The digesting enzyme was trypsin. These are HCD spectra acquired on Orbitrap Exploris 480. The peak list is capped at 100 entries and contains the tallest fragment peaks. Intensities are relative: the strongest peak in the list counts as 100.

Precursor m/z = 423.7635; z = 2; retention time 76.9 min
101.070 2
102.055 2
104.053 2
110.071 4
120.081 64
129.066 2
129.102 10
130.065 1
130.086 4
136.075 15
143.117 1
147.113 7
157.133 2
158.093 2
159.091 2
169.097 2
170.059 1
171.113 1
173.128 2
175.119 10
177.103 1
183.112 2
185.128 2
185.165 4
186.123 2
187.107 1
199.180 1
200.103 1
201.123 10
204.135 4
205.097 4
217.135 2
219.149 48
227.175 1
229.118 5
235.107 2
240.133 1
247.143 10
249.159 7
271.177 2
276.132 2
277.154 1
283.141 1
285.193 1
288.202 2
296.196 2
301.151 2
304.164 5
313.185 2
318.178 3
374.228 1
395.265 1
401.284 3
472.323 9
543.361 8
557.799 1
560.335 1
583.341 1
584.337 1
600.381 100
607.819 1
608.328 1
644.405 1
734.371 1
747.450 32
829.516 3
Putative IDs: {"VFGAAILR": "99%"}
Elemental formula: C40H67N11O9; Theoretical neutral mass: 845.5123 Da; Error: +0.1 ppm; Backbone bonds with an ion: 7 of 7; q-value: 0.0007; Neutral mass: 845.512 Da; Order taken from the database: none
Peaks accounted for:
mz,ion
101.070,int. GA-28
120.081,imm. F
129.066,int. GA
157.133,int. AI-28
158.093,y1-17
175.119,y1
177.103,int. FG-28
185.128,int. AI
199.180,int. IL-28
200.103,int. GAA
205.097,int. FG
219.149,a2
227.175,int. IL
247.143,b2
271.177,y2-17
276.132,int. FGA
288.202,y2
304.164,b3
313.185,int. GAAI
374.228,y7^2
401.284,y3
472.323,y4
543.361,y5
600.381,y6
747.450,y7